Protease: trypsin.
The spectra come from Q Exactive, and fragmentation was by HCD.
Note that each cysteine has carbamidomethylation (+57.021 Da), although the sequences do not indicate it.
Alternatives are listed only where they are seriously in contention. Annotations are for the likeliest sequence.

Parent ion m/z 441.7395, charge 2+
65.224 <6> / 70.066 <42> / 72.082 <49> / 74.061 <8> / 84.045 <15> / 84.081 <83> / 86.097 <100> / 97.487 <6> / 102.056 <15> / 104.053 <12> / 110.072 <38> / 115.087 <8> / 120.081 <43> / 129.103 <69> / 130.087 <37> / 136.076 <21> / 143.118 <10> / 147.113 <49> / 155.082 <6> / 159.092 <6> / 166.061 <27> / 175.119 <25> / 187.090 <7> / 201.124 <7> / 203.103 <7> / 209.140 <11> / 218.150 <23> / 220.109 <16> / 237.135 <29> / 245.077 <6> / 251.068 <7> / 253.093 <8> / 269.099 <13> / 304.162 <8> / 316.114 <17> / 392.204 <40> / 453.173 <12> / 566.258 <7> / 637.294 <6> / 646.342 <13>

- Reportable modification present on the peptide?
  No reportable modification.

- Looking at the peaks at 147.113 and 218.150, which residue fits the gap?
  Between the peaks lies a gap of 71.037, matching alanine (A), for which the residue mass is 71.037.

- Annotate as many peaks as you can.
  147.11	y1 +K
218.15	y2 +A
646.34	y6
392.20	y7++ +H
237.14	b2 +VH
129.10	y1-H2O
130.09	y1-NH3
201.12	y2-NH3
209.14	a2
245.08	DE internal
253.09	HD internal
316.11	DEA internal
453.17	HDEA internal
72.08	Imm-V
84.05	Imm-E-H2O
84.08	Imm-K-NH3
86.10	Imm-L/I
102.06	Imm-E
110.07	Imm-H

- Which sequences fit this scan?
  VHDEALAK
Posterior probability: 98%
Alternative assignments: none found

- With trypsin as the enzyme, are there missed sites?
  It has none.

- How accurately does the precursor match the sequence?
  Using the theoretical m/z of 441.7376, one obtains an error of +4.3 ppm.

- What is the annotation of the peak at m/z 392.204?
  At m/z 392.204: y7++, corresponding to the last 7 residues (HDEALAK), charge 2+.

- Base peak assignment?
  m/z 86.097 = Imm-L/I; the immonium ion of leucine or isoleucine.